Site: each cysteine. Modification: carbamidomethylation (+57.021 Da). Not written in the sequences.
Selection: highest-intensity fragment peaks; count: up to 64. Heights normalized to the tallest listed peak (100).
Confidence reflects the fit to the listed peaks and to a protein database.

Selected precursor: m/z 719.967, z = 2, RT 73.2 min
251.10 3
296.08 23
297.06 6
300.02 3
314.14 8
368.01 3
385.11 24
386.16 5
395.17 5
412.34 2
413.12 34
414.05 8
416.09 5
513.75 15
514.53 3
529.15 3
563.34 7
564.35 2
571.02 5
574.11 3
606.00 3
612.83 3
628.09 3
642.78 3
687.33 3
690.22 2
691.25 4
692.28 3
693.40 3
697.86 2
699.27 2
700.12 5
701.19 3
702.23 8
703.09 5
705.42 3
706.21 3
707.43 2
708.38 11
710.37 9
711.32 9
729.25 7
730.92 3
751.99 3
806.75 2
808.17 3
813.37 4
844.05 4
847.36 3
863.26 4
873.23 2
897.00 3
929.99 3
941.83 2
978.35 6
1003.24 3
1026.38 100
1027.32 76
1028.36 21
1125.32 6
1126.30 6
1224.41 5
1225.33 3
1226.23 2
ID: LTVVPTVTVLGVIK
Probability: 99%
Close rivals: nothing close
Mods: none | Theoretical neutral mass: 1437.9171 Da | Intensity explained: 60%
Labelled peaks:
mz,ion
416.09,y4+
529.15,y5+
729.25,y7+
1026.38,y10+
513.75,y10++
314.14,b3+
413.12,b4+
710.37,b7+
296.08,b3-H2O+
395.17,b4-H2O+
385.11,a4+
414.05,b4+ M+1
1027.32,y10+ M+1

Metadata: Digestion was done with trypsin. Fragmentation mode: CID. Low-resolution MS/MS; allow 0.5 m/z on fragment masses.